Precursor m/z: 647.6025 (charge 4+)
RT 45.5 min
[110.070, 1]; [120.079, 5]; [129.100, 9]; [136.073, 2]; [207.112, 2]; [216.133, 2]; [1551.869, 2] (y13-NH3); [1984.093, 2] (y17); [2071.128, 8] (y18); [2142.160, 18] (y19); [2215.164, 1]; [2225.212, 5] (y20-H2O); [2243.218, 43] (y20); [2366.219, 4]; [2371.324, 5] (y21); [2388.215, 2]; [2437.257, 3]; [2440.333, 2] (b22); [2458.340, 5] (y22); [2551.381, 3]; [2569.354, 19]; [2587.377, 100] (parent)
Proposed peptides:
- (+42.01)-SSKTASTNSIAQARRTVQQLRLE, 90%
Mods: acetylation on the N-terminus; Mass error: -1.1 ppm; Matched intensity: 78%; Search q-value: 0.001; Protein match: Guanine nucleotide-binding protein G(I)/G(S)/G(O) subunit gamma-12 (Gng12, Q9DAS9); Neutral mass: 2586.381 Da

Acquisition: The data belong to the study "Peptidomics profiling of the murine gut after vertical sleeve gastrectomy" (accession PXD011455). The analysed material came from Mus musculus. Conditions of this sample: extract: 80% acetonitrile supernatant, HLB solid phase extraction, reduced and alkylated peptides. Enzyme field: none; sample not digested. For these measurements the instrument was Q Exactive.